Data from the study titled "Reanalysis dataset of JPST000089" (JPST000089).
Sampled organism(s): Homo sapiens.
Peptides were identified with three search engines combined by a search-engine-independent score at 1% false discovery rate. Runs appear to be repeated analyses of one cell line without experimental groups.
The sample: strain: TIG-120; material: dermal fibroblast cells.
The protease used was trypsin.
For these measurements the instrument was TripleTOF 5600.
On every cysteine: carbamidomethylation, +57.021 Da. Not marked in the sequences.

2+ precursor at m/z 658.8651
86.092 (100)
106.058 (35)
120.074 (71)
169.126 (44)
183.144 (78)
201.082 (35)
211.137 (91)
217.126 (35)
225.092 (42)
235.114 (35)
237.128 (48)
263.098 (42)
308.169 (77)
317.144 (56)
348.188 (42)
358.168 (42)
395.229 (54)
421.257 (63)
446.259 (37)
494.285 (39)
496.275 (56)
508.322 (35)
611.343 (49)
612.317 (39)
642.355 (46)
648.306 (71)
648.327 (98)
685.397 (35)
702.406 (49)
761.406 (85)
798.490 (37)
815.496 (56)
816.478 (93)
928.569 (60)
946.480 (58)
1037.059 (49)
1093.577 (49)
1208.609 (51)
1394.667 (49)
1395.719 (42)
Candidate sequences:
  GKNKQSLDAVEK | weak, 60%
Neutral mass: 1315.716 Da
Annotation: 446.259 is y(4)+, 761.406 is y(7)+